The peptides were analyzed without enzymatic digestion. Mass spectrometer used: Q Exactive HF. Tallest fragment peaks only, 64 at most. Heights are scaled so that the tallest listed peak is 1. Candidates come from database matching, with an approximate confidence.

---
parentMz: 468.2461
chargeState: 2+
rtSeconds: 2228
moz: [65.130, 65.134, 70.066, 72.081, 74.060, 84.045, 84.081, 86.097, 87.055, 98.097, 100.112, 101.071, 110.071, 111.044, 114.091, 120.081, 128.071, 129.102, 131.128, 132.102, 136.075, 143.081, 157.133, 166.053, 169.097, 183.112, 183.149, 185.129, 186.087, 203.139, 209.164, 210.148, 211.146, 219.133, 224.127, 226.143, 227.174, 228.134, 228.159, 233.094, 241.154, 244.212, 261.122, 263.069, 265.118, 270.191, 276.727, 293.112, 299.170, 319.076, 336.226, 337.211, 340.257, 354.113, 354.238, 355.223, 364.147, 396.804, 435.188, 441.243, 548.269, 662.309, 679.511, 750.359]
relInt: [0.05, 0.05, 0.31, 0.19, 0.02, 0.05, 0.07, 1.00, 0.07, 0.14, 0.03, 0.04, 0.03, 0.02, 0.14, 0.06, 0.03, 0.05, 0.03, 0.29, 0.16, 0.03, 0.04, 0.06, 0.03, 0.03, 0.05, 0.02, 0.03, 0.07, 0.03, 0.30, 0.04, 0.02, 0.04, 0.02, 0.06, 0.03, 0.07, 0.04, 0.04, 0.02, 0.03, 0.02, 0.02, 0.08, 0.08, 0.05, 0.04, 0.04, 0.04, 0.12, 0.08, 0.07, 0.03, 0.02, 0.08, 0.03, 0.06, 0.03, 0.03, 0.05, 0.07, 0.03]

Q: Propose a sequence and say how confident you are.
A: YEAALNAAL (99%)

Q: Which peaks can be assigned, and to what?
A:
| m/z | ion |
|---|---|
| 132.102 | y1 |
| 203.139 | y2 |
| 293.112 | b2 |
| 364.147 | b3 |
| 435.188 | b4 |
| 548.269 | b5 |
| 662.309 | b6 |
| 114.091 | y1-H2O |
| 185.129 | y2-H2O |
| 265.118 | a2 |
| 299.170 | internal ALN |
| 84.045 | imm E-H2O |
| 86.097 | imm L/I |
| 87.055 | imm N |
| 136.075 | imm Y |

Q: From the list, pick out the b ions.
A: b2, b3, b4, b5 and b6.

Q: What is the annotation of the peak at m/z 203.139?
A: The m/z 203.139 peak is y2, meaning the last 2 residues (AL), charge 1+.

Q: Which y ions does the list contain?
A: y1 and y2.

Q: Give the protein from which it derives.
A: 1,4-alpha-glucan-branching enzyme (GBE1, Q04446), residues 14 to 22.